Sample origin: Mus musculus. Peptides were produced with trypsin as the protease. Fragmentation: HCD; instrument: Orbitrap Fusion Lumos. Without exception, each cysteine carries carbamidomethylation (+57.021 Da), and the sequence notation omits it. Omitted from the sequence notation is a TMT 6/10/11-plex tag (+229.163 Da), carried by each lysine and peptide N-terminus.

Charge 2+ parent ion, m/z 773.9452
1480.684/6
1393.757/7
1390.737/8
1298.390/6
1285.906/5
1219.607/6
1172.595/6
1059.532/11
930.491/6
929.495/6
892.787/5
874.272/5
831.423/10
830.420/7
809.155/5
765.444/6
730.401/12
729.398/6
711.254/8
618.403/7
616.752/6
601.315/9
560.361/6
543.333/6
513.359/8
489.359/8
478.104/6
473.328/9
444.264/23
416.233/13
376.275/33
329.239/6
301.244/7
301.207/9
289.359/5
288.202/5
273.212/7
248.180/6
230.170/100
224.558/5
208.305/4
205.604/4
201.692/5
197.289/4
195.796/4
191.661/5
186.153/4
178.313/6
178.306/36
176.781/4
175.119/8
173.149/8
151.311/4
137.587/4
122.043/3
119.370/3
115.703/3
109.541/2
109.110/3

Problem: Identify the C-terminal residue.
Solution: K = lysine.

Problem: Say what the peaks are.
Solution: 230.170 = whole tag; 273.212 = a1+; 301.207 = b1+; 376.275 = y1+; 416.233 = b2+; 489.359 = y2+; 601.315 = b4+; 618.403 = y3+; 830.420 = b6+; 929.495 = b7+; 930.491 = b7+ 13C

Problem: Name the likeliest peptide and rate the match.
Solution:
1) ADGQTQVEIK | almost certain

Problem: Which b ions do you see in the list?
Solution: b1, b2, b4, b6 and b7.

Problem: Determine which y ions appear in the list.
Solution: y1, y2 and y3.

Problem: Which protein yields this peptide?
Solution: Stress-70 protein, mitochondrial (Hspa9, P38647), residues 476 to 485.